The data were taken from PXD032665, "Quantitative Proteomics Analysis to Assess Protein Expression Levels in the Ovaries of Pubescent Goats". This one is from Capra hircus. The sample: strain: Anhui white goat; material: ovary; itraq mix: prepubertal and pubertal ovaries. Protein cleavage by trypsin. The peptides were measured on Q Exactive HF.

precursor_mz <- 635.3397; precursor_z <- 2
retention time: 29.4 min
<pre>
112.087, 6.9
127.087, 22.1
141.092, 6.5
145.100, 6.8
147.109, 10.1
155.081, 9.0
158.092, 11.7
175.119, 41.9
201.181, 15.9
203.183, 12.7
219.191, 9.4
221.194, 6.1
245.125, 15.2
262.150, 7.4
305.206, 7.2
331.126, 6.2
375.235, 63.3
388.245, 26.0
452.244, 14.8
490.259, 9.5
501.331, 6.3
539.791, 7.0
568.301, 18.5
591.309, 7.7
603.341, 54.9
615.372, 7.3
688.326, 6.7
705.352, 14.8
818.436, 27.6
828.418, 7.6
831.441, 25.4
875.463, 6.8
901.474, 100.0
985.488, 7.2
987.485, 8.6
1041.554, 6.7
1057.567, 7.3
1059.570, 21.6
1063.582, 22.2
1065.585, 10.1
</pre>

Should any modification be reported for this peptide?
Yes, as follows: an iTRAQ 8-plex tag on the N-terminus and oxidation on M1.

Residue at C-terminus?
The residue is arginine (R).

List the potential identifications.
[+304.2054]-M[+15.9949]LNTDLSR (confidence 0.99)

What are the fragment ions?
112.087 (R-NH3 immonium) | 158.092 (y1-NH3) | 175.119 (y1) | 245.125 (y2-NH3) | 262.150 (y2) | 331.126 (NTD internal) | 375.235 (y3) | 452.244 (b1) | 490.259 (y4) | 501.331 (b2-CH4SO) | 591.309 (y5) | 603.341 (parent-CH4SO++) | 615.372 (b3-CH4SO) | 688.326 (y6-NH3) | 705.352 (y6) | 818.436 (y7)

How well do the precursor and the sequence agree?
Compared with the calculated m/z (635.3423), the error amounts to -4.2 ppm.

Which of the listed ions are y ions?
y1, y2, y3, y4, y5, y6 and y7.

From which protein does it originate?
Large ribosomal subunit protein uL4 (RPL4, A0A452ECC0), residues 296 to 303; number of other genes with the same peptide: 2.